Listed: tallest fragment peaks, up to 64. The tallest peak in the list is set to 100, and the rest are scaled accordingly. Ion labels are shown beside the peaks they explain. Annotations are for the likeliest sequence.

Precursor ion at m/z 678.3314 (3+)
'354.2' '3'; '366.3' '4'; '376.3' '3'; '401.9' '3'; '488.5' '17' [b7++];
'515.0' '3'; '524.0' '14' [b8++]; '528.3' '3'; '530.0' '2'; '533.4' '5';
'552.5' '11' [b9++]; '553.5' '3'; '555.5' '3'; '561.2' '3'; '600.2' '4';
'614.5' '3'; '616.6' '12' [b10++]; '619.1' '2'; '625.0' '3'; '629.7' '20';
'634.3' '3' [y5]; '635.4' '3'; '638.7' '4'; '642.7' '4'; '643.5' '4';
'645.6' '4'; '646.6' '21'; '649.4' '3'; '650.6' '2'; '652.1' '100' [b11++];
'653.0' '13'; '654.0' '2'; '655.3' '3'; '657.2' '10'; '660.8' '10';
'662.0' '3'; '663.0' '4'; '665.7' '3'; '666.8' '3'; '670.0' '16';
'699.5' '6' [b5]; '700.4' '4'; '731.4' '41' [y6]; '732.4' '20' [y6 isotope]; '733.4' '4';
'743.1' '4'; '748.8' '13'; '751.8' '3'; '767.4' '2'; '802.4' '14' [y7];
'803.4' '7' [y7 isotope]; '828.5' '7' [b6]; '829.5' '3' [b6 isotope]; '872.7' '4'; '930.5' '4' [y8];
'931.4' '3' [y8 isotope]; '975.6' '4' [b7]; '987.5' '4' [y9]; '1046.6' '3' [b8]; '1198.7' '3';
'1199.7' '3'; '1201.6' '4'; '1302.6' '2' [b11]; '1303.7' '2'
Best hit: [+229.1629]-LEAGVEM[+15.9949]AGQAPSQEDR [very strong, 99%]
Formula: C80[13C]4H138N23[15N]O32S; Calculated monoisotopic mass: 2031.9734 Da; Precursor error: -0.5 ppm; Intensity explained: 55%; Cleavages seen: 8 of 16; Protein: Talin-1 (Tln1, P26039); Residues: 1282-1298; Peptide ends: one end was not made by the enzyme; Order taken from the database: L1-V5, S13-R17

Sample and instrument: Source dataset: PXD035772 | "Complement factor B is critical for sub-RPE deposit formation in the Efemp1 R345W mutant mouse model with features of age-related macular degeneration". The specimen is from Mus musculus. Protease: trypsin. Spectra from Orbitrap Fusion Lumos, fragmentation method CID. Fragment tolerance: 0.5 m/z.